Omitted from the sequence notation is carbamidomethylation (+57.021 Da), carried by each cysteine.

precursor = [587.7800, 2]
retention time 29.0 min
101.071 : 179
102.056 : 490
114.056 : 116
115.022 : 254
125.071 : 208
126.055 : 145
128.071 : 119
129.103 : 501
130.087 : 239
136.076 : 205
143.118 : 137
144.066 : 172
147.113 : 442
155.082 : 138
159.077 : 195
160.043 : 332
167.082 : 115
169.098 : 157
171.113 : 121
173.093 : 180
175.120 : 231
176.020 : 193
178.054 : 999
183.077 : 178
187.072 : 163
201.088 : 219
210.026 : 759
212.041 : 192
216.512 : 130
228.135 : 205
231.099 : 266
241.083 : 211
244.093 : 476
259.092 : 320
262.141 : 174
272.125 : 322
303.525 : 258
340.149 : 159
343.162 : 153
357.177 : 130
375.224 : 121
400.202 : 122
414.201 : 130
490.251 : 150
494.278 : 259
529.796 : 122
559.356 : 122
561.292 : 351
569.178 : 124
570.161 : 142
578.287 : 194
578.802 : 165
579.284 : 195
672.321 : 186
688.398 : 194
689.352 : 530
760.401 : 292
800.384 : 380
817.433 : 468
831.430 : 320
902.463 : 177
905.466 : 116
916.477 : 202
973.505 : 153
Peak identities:
  147.11 y1 +K
  262.14 y2 +D
  375.22 y3 +L
  490.25 y4 +D
  561.29 y5 +A
  689.35 y6 +Q
  916.48 y8 +VQ
  259.09 b2 +EE
  129.10 y1-H2O
  130.09 y1-NH3
  672.32 y6-NH3
  800.38 y7-NH3
  400.20 y7-H2O^2
  241.08 b2-H2O
  340.15 b3-H2O
  102.06 a1
  231.10 a2
  357.18 int. EVQ
  101.07 imm Q
Possible sequences:
#1 EEVQQADLDK, 90%
Formula: C48H79N13O21
Explained intensity: 33%
Bonds covered: 7 of 9
Precursor neutral mass: 1173.545 Da

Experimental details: Species sampled: Cohnella sp. Recorded for this sample: strain: 56 VKM B-36720; genome: JAZDQE000000000; material: culture supernatant (secretome); extract: in-gel tryptic digest. Digested with trypsin. Measured on Q Exactive HF (HCD).